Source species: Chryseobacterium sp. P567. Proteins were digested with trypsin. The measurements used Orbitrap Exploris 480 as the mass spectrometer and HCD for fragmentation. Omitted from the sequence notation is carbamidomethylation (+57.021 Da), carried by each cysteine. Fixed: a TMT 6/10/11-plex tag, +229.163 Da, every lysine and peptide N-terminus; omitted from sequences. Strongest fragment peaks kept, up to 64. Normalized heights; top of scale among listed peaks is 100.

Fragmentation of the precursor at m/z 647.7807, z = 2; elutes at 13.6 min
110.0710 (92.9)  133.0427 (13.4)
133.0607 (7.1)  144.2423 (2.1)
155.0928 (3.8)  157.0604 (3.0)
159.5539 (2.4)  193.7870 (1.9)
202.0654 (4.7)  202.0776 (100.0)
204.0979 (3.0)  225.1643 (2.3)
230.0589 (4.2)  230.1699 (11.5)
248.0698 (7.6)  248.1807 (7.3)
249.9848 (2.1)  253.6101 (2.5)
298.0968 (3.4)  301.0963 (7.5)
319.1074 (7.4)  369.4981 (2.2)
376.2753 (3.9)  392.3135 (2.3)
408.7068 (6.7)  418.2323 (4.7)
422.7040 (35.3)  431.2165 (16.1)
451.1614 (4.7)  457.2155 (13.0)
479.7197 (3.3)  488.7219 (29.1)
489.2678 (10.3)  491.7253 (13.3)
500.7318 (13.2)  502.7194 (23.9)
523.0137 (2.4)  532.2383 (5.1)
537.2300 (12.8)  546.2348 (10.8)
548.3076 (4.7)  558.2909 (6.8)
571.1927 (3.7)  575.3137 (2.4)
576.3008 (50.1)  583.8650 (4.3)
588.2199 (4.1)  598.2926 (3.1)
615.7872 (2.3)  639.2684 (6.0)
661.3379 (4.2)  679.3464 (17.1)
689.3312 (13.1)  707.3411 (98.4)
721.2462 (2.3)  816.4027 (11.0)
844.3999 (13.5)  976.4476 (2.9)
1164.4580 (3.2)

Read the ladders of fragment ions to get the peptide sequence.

A neutral mass of 1293.547 Da follows from the precursor at m/z 647.7807 with charge 2+.

y ladder (C-terminus first), start = water + proton (19.018):
y1 133.0607: +114.0429 = N
y2 204.0979: +71.0372 = A
y4 451.1614: +247.0635 = a mass that would fit C(+57.02) + S
y5 588.2199: +137.0585 = H
Between the last y ion and the whole peptide (MH+): 706.33 = a gap (residues unknown)

Reading the b ions from the N-terminus, with a proton (1.007) as the start:
b2 418.2323: +417.2250 = a mass that would fit G + M, or S + T, after taking off the terminal +229.16
b3 489.2678: +71.0355 = A
b4 576.3008: +87.0330 = S
b5 707.3411: +131.0403 = M
b6 844.3999: +137.0588 = H

That gives [417.2250]ASMH[247.0635]AN; these steps do not settle the rest.

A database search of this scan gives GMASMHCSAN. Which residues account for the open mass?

417.2250: [TMT6plex]-GM, 417.225 by calculation
247.0635: C[Carbamidomethyl]S, 247.063 by calculation
Total: 1293.547 Da calculated, 1293.547 Da from the precursor.

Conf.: high, 99%
Marked peaks: imm. H 110.0710 | imm. C(cam) 133.0427 | y1 133.0607 | y2 204.0979 | int. CS-H2O 230.0589 | whole tag 230.1699 | int. CS 248.0698 | int. HC 298.0968 | int. CSA-H2O 301.0963 | int. CSA 319.1074 | b2 418.2323 | b6++ 422.7040 | y4 451.1614 | b3 489.2678 | b7++ 502.7194 | b8-H2O++ 537.2300 | b8++ 546.2348 | a4 548.3076 | b4-H2O 558.2909 | y5-NH3 571.1927 | b4 576.3008 | y5 588.2199 | precursor-NH3++ 639.2684 | a5 679.3464 | b5-H2O 689.3312 | b5 707.3411 | a6 816.4027 | b6 844.3999